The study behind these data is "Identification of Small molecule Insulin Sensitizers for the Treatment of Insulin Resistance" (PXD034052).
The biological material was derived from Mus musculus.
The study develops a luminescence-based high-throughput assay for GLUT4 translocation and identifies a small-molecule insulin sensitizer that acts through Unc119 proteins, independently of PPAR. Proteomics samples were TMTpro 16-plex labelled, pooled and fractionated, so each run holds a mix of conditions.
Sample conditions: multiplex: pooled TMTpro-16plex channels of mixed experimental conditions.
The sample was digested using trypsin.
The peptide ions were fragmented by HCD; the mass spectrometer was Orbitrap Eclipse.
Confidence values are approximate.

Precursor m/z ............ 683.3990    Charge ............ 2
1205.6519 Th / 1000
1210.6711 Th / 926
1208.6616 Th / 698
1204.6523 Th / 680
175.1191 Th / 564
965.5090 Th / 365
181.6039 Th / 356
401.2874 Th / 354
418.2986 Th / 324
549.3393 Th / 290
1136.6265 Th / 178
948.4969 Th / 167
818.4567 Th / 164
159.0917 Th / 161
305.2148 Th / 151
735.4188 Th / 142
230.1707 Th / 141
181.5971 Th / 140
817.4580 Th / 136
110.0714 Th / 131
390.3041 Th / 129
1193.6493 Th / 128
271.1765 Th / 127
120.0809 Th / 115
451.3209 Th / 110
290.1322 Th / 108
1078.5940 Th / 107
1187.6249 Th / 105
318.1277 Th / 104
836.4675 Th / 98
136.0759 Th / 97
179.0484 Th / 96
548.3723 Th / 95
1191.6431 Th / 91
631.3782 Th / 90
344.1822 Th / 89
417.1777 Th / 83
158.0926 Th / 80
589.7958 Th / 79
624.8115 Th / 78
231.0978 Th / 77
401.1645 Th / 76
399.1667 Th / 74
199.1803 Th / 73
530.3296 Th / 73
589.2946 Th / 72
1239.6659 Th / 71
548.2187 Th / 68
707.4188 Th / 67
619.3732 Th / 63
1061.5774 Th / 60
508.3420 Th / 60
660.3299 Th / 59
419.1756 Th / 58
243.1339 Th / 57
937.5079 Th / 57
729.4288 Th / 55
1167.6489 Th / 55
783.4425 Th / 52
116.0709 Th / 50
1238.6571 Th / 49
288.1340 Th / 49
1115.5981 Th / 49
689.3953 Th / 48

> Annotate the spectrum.
mz,ion
158.0926,y1-NH3+
159.0917,W immonium
175.1191,y1+
271.1765,y2-NH3+
305.2148,cleaved tag
344.1822,int(TEL)
390.3041,a1+
399.1667,int(WTE-H2O)
401.1645,int(MWT-H2O)
401.2874,y3+
417.1777,int(WTE)
418.2986,b1+
419.1756,int(MWT)
530.3296,y4+
548.2187,int(MWTE)
549.3393,b2+
631.3782,y5+
707.4188,a3+
735.4188,b3+
817.4580,y6+
818.4567,b4-H2O+
836.4675,b4+
937.5079,a5+
948.4969,y7+
965.5090,b5+
1078.5940,b6+

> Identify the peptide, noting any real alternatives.
1) (+304.21)-LMWTELIR: near certain, 99%

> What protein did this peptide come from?
NADH dehydrogenase [ubiquinone] iron-sulfur protein 8, mitochondrial (Ndufs8, Q8K3J1), residues 61 to 68.